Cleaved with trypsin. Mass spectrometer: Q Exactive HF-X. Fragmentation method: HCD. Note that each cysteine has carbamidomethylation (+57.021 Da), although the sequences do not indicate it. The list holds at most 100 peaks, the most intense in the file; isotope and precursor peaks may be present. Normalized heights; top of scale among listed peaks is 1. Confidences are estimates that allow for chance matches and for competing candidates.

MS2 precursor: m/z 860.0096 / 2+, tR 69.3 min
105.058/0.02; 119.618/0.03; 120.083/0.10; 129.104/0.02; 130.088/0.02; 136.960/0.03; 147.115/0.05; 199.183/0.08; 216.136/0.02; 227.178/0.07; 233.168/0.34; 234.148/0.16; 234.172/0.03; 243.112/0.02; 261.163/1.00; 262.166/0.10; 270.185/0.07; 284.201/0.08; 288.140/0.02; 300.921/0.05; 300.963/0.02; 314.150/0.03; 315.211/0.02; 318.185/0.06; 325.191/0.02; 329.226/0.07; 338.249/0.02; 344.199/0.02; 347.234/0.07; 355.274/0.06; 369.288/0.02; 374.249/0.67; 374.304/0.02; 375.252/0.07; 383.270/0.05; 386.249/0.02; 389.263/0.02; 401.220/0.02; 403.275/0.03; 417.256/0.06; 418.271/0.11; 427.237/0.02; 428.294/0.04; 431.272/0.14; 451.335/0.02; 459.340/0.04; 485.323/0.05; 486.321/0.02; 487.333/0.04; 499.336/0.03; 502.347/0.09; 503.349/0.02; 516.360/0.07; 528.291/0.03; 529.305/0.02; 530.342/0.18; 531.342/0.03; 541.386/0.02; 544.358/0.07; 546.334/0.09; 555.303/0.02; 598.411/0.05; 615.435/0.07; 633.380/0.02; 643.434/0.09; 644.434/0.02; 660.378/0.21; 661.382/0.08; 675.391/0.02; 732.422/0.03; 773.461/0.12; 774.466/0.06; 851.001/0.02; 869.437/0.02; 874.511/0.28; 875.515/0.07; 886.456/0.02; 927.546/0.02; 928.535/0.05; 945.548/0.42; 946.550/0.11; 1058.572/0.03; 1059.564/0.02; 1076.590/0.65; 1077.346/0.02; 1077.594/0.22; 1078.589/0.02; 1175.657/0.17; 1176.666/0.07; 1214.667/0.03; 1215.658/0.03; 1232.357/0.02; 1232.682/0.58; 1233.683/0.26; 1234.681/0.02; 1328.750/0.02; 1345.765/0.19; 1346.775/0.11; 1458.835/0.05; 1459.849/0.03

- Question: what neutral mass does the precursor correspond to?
  By the relation M = (m/z − 1.00728) × 2, M is 1718.005 Da.

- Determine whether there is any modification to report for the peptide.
  No.

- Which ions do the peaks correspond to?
  147.115  y1 +K
234.148  y2 +S
347.234  y3 +L
418.271  y4 +A
546.334  y5 +Q
660.378  y6 +N
773.461  y7 +L
874.511  y8 +T
945.548  y9 +A
1076.590  y10 +M
1175.657  y11 +V
1232.682  y12 +G
1345.765  y13 +L
261.163  b2 +LF
374.249  b3 +L
487.333  b4 +L
544.358  b5 +G
129.104  y1-H2O
130.088  y1-NH3
216.136  y2-H2O
329.226  y3-H2O
529.305  y5-NH3
927.546  y9-H2O
1058.572  y10-H2O
1214.667  y12-H2O
1328.750  y13-NH3
233.168  a2
459.340  a4
516.360  a5
851.001  p-H2O++
199.183  int LL-CO
227.178  int LL
243.112  int NQ
270.185  int LGV
284.201  int LLG
288.140  int GVM
314.150  int NQA
383.270  int LLGV
427.237  int LNQA
431.272  int FLLG
120.083  imm(F)
234.172  a2 M+1
262.166  b2 M+1
375.252  b3 M+1
661.382  y6 M+1
774.466  y7 M+1
875.515  y8 M+1
946.550  y9 M+1
1077.594  y10 M+1
1078.589  y10 M+2
1176.666  y11 M+1
1233.683  y12 M+1
1234.681  y12 M+2
1346.775  y13 M+1

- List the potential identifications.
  {"LFLLGVMATLNQALSK": "very high, 99%"}

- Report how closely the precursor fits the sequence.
  From the calculated m/z, 859.9973, an error of +14.3 ppm follows.

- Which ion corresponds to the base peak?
  m/z 261.163 is b2: the first 2 residues (LF), charge 1+.